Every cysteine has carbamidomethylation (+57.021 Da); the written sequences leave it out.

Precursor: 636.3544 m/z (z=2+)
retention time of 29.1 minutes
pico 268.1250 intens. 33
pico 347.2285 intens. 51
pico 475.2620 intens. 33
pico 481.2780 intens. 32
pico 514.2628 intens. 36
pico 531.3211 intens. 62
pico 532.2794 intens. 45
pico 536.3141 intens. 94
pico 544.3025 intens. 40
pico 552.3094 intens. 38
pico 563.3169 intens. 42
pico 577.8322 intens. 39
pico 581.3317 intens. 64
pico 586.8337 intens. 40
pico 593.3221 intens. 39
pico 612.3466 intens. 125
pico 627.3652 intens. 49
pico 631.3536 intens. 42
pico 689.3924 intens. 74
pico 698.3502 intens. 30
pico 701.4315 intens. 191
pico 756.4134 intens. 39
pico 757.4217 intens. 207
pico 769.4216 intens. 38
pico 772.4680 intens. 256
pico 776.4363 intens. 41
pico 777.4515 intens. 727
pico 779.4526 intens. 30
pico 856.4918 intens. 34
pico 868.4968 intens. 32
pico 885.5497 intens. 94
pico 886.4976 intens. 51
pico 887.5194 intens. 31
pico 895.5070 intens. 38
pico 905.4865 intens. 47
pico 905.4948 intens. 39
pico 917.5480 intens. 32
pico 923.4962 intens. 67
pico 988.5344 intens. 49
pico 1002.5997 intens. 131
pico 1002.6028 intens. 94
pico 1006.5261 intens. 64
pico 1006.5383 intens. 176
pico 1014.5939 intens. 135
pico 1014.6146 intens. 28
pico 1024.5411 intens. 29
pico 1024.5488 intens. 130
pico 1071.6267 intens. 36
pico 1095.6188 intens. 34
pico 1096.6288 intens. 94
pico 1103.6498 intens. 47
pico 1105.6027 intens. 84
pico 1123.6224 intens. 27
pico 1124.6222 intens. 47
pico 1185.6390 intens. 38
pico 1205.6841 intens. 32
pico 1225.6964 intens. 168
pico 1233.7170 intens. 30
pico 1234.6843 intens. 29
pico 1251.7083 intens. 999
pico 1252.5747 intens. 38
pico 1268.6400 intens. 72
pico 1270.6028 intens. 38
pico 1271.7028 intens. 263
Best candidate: EAGEIAGLKVER
Assignment confidence: 99%
Modifications: none
Formula: C54H94N16O19
Calculated mass: 1270.6881 Da
Precursor error: +4.8 ppm
Intensity explained: 20%
From protein: Chaperone protein DnaK (dnaK, A0A3M7LBM4)
Location: 154-165
Order not shown by the fragments: E1-A2, G7-L8, K9-R12
Peak identities: 531.3211 -> y4; 536.3141 -> y10++; 563.3169 -> y11-NH3++; 701.4315 -> y6; 772.4680 -> y7; 885.5497 -> y8; 1014.5939 -> y9; 1071.6267 -> y10; 1271.7028 -> precursor

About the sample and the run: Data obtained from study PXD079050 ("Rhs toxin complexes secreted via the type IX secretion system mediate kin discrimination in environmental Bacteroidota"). Sample origin: Chryseobacterium nematophagum. Sample conditions: material: culture supernatant (secreted proteins); time: overnight culture; extract: TCA precipitation. The protease used was trypsin. MS used: timsTOF HT.